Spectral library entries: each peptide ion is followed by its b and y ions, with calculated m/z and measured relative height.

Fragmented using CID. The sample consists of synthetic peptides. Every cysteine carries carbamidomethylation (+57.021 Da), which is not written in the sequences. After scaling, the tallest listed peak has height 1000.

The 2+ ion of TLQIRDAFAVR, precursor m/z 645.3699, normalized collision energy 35
563.3300, 1000 "y5" | 727.4097, 856 "b6" |
1115.6207, 433 "b10" | 1016.5524, 274 "b9" |
678.3569, 233 "y6" | 945.5153, 123 "b8" |
612.3828, 107 "b5" | 492.2929, 85 "y4" |
594.8460, 71 "y10^2" | 538.3040, 69 "y9^2" |
345.2245, 61 "y3" | 343.1976, 59 "b3" |
474.2747, 56 "y8^2" | 798.4468, 51 "b7" |
215.1390, 28 "b2" | 274.1874, 28 "y2" |
508.7798, 26 "b9^2" | 456.2816, 21 "b4" |
834.4581, 17 "y7" | 364.2085, 15 "b6^2" |
417.7327, 13 "y7^2" | 947.5421, 11 "y8" |
558.3140, 10 "b10^2" | 473.2613, 6 "b8^2" |
1075.6007, 5 "y9" | 399.7271, 3 "b7^2" |
306.6950, 2 "b5^2" | 282.1686, 1 "y5^2" |
1188.6848, 1 "y10"

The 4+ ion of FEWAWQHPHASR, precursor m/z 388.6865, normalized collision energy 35
425.8759, 1000 "y10^3" | 463.1976, 368 "b3" |
509.7519, 281 "y8^2" | 277.1183, 204 "b2" |
545.2705, 132 "y9^2" | 352.6830, 93 "y6^2" |
363.8494, 90 "y9^3" | 416.7123, 85 "y7^2" |
284.1535, 71 "y5^2" | 278.1440, 39 "y7^3" |
340.1704, 32 "y8^3" | 534.2347, 24 "b4" |
235.4577, 22 "y6^3" | 235.6271, 22 "y4^2" |
333.1881, 21 "y3" | 567.2997, 20 "y5" |
468.8900, 19 "y11^3" | 493.2194, 14 "b7^2" |
470.2470, 13 "y4" | 610.2752, 7 "b9^2" |
704.3587, 6 "y6" | 262.1510, 5 "y2" |
407.1859, 5 "b9^3" | 175.1190, 5 "y1" |
720.3140, 4 "b5" | 167.0977, 3 "y3^2" |
157.4205, 2 "y4^3" | 541.7458, 1 "b8^2" |
459.8756, 1 "b11^3" | 832.4172, 1 "y7" |
689.3098, 1 "b11^2" | 848.3726, 1 "b6"

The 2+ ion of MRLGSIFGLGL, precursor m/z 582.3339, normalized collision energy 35
975.5444, 1000 "b9" | 516.7866, 584 "b10^2" |
516.8137, 584 "y10^2" | 488.2758, 539 "b9^2" |
805.4389, 518 "b7" | 658.3705, 495 "b6" |
506.2973, 418 "y5" | 862.4604, 355 "b8" |
189.1234, 288 "y2" | 876.5189, 162 "y9" |
359.2289, 157 "y4" | 431.7338, 143 "b8^2" |
1032.5659, 143 "b10" | 1032.6200, 143 "y10" |
288.1489, 104 "b2" | 458.2544, 89 "b4" |
302.2074, 73 "y3" | 401.2329, 64 "b3" |
545.2864, 64 "b5" | 619.3813, 41 "y6" |
763.4349, 35 "y8" | 706.4134, 27 "y7" |
403.2231, 12 "b7^2" | 273.1469, 8 "b5^2"

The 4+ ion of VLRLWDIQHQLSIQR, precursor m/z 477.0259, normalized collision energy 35
602.6760, 1000 "y14^3" | 619.3360, 458 "y10^2" |
561.8226, 248 "y9^2" | 497.2806, 174 "b12^3" |
503.2936, 137 "y4" | 430.5753, 135 "b10^3" |
334.7158, 131 "b5^2" | 416.2616, 123 "y3" |
505.2805, 107 "y8^2" | 392.2292, 104 "b6^2" |
783.4512, 92 "b6" | 745.4174, 90 "b12^2" |
303.1775, 90 "y2" | 645.3593, 83 "b10^2" |
581.3300, 79 "b9^2" | 441.2512, 78 "y7^2" |
374.8841, 75 "y9^3" | 701.9013, 75 "b11^2" |
468.2700, 64 "b11^3" | 616.3777, 61 "y5" |
448.7713, 60 "b7^2" | 185.1341, 55 "b3^2" |
369.2609, 42 "b3" | 213.1598, 37 "b2" |
668.4243, 35 "b5" | 413.2264, 27 "y10^3" |
712.3757, 25 "y11^2" | 372.7218, 25 "y6^2" |
744.4363, 24 "y6" | 512.8005, 22 "b8^2" |
512.9476, 22 "y12^3" | 482.3449, 19 "b4" |
175.1190, 15 "y1" | 881.4952, 11 "y7" |
208.6344, 8 "y3^2" | 1024.5939, 8 "b8" |
252.1505, 8 "y4^2" | 308.6925, 6 "y5^2" |
896.5353, 6 "b7" | 337.1894, 6 "y8^3" |
768.9177, 6 "y12^2" | 534.9753, 5 "b13^3" |
577.6616, 4 "b14^3" | 801.9594, 3 "b13^2" |
241.6761, 2 "b4^2" | 1161.6527, 1 "b9" |
1009.5538, 1 "y8" | 152.0924, 1 "y2^2"